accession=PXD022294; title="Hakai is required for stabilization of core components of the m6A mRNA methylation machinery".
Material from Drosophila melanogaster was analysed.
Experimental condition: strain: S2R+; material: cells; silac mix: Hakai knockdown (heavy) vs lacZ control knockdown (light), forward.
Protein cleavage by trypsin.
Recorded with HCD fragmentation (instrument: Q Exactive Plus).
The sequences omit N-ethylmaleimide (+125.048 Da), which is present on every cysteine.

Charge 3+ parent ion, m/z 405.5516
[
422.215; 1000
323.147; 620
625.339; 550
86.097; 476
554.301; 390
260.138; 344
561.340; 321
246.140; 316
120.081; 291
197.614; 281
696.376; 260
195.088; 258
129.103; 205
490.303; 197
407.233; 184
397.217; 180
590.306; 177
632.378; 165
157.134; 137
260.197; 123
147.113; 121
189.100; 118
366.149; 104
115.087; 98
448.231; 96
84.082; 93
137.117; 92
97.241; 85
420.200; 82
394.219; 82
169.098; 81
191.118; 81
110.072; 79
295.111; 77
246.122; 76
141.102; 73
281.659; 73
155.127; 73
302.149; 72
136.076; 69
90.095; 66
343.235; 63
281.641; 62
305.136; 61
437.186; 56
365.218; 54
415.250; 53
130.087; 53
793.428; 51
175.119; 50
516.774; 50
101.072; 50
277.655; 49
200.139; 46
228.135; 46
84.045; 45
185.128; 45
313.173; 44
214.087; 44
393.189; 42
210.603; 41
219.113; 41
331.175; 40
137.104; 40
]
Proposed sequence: GHQVPAAFM(ox)IK
Confidence in the match: 99%
Theoretical neutral mass: 1213.6278 Da
Precursor mass error: +4.3 ppm
Share of listed intensity explained: 77%
Bonds covered: 9 of 10
From protein: Dipeptidase B, isoform A (Dip-B, Q9VFQ9)
Location: 450-460
Protein's organism: Drosophila melanogaster
Order taken from the database: G1-H2
Identified fragments: 84.045 -> imm Q-NH3, 84.082 -> imm K-NH3, 86.097 -> imm L/I, 101.072 -> imm Q, 110.072 -> imm H, 120.081 -> imm F, 129.103 -> y1-H2O, 130.087 -> y1-NH3, 141.102 -> internal-PA-CO, 147.113 -> y1, 169.098 -> internal-PA, 191.118 -> internal-AF-CO, 195.088 -> b2, 200.139 -> internal-QV-CO, 219.113 -> internal-AF, 228.135 -> internal-QV, 260.138 -> b5++, 260.197 -> y2, 277.655 -> y4++, 295.111 -> internal-FM(ox), 305.136 -> b3-H2O, 313.173 -> y5++, 323.147 -> b3, 331.175 -> b7++, 343.235 -> y3-CH4SO, 365.218 -> y7-CH4SO++, 366.149 -> internal-AFM(ox), 394.219 -> a4, 397.217 -> y7++, 407.233 -> y3, 422.215 -> b4, 437.186 -> internal-AAFM(ox), 490.303 -> y4-CH4SO, 554.301 -> y4, 561.340 -> y5-CH4SO, 590.306 -> b6, 625.339 -> y5, 632.378 -> y6-CH4SO, 696.376 -> y6, 793.428 -> y7